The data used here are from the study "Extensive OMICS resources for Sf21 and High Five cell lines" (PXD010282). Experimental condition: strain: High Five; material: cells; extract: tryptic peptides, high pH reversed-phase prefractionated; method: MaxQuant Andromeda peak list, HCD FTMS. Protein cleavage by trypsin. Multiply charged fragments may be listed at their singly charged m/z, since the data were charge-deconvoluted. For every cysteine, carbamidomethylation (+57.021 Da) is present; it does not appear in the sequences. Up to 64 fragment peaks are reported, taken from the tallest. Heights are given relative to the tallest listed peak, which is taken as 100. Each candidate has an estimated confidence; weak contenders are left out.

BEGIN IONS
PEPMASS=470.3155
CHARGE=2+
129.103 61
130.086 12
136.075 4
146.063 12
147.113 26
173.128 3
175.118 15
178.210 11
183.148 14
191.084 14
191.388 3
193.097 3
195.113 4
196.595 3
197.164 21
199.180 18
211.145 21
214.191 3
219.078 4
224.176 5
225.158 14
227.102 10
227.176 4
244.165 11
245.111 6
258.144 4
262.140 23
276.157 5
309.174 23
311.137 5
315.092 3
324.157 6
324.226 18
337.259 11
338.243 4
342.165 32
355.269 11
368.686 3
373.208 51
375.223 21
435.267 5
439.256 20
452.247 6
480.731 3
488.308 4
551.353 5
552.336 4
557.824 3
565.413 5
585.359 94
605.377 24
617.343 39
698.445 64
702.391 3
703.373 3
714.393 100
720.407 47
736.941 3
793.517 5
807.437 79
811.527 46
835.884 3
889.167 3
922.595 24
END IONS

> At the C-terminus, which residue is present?
Lysine, i.e. K.

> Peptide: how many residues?
The peptide is 8 residues long.

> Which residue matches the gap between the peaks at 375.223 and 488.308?
Gap: 113.085 | Match: leucine or isoleucine (L/I) | Residue mass: 113.084

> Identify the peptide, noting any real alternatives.
KLLPLLDK
ID confidence: very likely, 85%
Close rivals: KLIPLLDK [long shot, 10%]
The sequence fits with Ile and with Leu.

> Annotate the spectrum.
585.36	y5
698.45	y6
129.10	y1-H2O
811.53	y7
147.11	y1
262.14	y2
375.22	y3
439.26	int(PLLD)
324.23	int(LLP)
225.16	b2-NH3
130.09	y1-NH3
337.26	b3-H2O
355.27	b3
245.11	y2-NH3
565.41	b5
793.52	b7
224.18	b2-H2O
488.31	y4
338.24	b3-NH3
214.19	a2

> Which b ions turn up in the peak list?
b3, b5 and b7.